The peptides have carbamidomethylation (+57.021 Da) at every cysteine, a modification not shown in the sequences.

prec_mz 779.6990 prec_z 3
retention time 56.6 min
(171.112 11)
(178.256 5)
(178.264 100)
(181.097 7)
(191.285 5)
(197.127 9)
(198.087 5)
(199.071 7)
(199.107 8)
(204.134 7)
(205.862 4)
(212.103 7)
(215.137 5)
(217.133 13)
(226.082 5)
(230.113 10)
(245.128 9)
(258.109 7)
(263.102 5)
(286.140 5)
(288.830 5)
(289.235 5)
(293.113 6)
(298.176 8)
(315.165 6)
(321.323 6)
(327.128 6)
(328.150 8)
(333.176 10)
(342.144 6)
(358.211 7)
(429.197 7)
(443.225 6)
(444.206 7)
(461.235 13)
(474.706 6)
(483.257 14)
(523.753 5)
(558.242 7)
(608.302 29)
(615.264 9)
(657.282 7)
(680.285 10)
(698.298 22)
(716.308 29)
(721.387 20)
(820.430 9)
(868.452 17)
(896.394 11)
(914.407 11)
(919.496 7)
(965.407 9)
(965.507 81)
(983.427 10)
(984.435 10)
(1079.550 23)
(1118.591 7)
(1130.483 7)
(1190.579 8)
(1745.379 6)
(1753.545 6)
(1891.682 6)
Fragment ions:
  171.112 a2
  181.097 b2-H2O
  199.107 b2
  204.134 y2
  212.103 internal NP
  217.133 internal PF-CO
  230.113 internal EQ-CO
  245.128 internal PF
  258.109 internal EQ
  286.140 internal PTS
  315.165 y3-H2O
  328.150 internal PTE
  333.176 y3
  358.211 internal PFL
  429.197 b4
  443.225 y4-H2O
  444.206 y4-NH3
  461.235 y4
  483.257 y8++
  558.242 b5
  608.302 y5
  615.264 b6
  657.282 internal PTSEQN
  698.298 b7-H2O
  716.308 b7
  721.387 y6
  868.452 y7
  896.394 b9-H2O
  914.407 b9
  965.507 y8
  983.427 b10-H2O
  984.435 b10-H2O isotope
  1079.550 y9
  1130.483 b11
  1190.579 y10-NH3
Suggested sequence: TPTEEGTPTSEQNPFLFQEGK (0.98)
PTMs: none | Precursor mass error: -2.4 ppm | Backbone bonds with an ion: 15 of 20 | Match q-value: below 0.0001 | Observed mass: 2336.075 Da | Order not fixed by the main ion series: T1-P2, T3-E4, P8-T9, S10-E11, G20-K21

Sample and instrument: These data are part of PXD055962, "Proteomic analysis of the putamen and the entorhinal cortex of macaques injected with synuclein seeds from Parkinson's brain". Experimental condition: organism: Papio (baboon). The protease used was trypsin. Fragmentation was carried out by HCD, with Orbitrap Fusion Lumos as the instrument.